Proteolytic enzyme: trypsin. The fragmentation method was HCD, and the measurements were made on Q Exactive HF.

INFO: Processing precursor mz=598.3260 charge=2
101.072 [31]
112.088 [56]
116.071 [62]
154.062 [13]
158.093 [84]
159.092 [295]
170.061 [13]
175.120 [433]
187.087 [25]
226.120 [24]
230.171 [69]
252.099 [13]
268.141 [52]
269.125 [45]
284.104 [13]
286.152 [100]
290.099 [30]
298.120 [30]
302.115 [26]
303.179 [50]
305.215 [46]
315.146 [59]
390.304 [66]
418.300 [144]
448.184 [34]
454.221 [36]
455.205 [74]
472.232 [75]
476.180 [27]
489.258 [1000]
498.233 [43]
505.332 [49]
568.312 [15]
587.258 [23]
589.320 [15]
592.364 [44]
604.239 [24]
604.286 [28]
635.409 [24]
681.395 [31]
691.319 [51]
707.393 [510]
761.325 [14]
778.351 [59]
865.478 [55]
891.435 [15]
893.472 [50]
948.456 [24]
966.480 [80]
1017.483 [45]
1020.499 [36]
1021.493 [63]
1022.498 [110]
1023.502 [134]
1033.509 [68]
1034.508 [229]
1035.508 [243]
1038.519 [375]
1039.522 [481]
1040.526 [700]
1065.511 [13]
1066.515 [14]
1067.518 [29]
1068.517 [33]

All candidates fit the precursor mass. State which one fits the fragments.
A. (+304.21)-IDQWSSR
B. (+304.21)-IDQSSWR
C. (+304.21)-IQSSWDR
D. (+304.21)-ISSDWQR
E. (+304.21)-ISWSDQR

D
Counting the matched b and y ions gives 3 for A, 3 for B, 3 for C, 11 for D and 7 for E.

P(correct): 99%
What each peak is: 175.120 [y1], 303.179 [y2], 489.258 [y3], 604.286 [y4], 691.319 [y5], 778.351 [y6], 418.300 [b1], 505.332 [b2], 592.364 [b3], 707.393 [b4], 893.472 [b5], 158.093 [y1-NH3], 286.152 [y2-NH3], 472.232 [y3-NH3], 587.258 [y4-NH3], 761.325 [y6-NH3], 390.304 [a1], 865.478 [a5], 589.320 [parent-H2O²⁺], 290.099 [int(SSD)], 302.115 [int(DW)], 315.146 [int(WQ)], 476.180 [int(SSDW)], 101.072 [immonium Q], 112.088 [immonium R-NH3], 159.092 [immonium W], 305.215 [cleaved tag]